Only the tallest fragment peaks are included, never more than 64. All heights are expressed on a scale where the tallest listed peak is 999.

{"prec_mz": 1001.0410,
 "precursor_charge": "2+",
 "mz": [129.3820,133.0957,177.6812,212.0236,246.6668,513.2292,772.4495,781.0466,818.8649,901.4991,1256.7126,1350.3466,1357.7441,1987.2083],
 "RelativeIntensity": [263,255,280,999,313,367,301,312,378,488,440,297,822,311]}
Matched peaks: 772.4495 is y7, 901.4991 is y8 +E, 1256.7126 is y11 +EIL, 1357.7441 is y12 +T, 513.2292 is b6-H2O
Call: SDTVGAITEILEPVKETAK
Conf.: 60%
Alternatives: none in contention
Measured neutral mass: 2000.067 Da

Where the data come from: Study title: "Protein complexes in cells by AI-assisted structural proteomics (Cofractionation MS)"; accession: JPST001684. The sample was taken from Bacillus subtilis subsp. subtilis str. 168. Conditions of this sample: strain: 168. Proteins were subjected to digestion with trypsin. Tandem mass spectra were obtained on Q Exactive.